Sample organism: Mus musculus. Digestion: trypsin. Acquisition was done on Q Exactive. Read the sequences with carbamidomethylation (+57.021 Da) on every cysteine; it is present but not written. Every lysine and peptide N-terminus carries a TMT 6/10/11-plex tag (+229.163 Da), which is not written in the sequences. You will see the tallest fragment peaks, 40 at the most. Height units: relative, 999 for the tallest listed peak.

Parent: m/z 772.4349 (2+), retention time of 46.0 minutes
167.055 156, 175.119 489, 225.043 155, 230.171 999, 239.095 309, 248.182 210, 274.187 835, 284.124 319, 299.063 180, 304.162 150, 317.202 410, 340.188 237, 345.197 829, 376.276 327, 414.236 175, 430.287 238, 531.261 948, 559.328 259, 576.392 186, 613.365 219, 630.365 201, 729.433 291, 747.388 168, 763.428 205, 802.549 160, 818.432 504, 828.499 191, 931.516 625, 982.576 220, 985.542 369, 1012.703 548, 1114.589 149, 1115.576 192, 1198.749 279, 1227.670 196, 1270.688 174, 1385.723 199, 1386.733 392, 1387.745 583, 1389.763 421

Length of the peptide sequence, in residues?
12 residues.

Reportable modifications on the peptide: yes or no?
No modification to report.

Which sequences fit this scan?
#1 SLEGMALPLEVR [99%]

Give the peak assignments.
175.119 is y1 | 230.171 is cleaved tag | 274.187 is y2 | 317.202 is b1 | 340.188 is PLE internal | 430.287 is b2 | 559.328 is b3 | 613.365 is y5 | 747.388 is b5 | 763.428 is parent-H2O 2+ | 818.432 is b6 | 931.516 is b7 | 985.542 is y9 | 1114.589 is y10 | 1227.670 is y11 | 1270.688 is b10

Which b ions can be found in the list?
b1, b2, b3, b5, b6, b7 and b10.

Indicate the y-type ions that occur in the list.
y1, y2, y5, y9, y10 and y11.

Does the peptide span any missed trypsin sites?
Missed cleavages: none.

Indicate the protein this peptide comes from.
Disco interacting protein 2 homolog C (Dip2c, E9PWR4), residues 5 to 16.